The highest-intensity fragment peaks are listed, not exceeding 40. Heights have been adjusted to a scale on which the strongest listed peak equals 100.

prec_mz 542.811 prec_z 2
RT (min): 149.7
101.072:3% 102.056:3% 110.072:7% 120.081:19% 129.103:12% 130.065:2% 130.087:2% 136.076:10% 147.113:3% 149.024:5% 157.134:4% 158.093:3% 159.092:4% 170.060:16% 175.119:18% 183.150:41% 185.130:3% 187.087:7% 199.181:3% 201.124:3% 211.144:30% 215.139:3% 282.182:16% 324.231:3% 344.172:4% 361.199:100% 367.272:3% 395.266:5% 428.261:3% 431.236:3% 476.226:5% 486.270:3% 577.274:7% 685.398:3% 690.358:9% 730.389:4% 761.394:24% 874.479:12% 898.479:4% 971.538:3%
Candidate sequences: {"LPLALTN[+0.9840]WR": "99%"}
Molecular formula: C51H81N13O13 | Monoisotopic mass: 1083.6077 Da | Explained intensity: 73% | Bond coverage: 8 of 8 | Species: Homo sapiens
Identified fragments:
y1	175.119
y2	361.199
y3	476.226
y4	577.274
y5	690.358
y6	761.394
y7	874.479
y8	971.538
y8^2	486.270
b2	211.144
b3	324.231
b4	395.266
y1-NH3	158.093
y2-NH3	344.172
a2	183.150
a4	367.272
int. LA-CO	157.134
int. LA	185.130
int. LT	215.139
int. PLA	282.182
imm. W	159.092

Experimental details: Source species: Homo sapiens. The digesting enzyme was trypsin. The fragmentation method was HCD.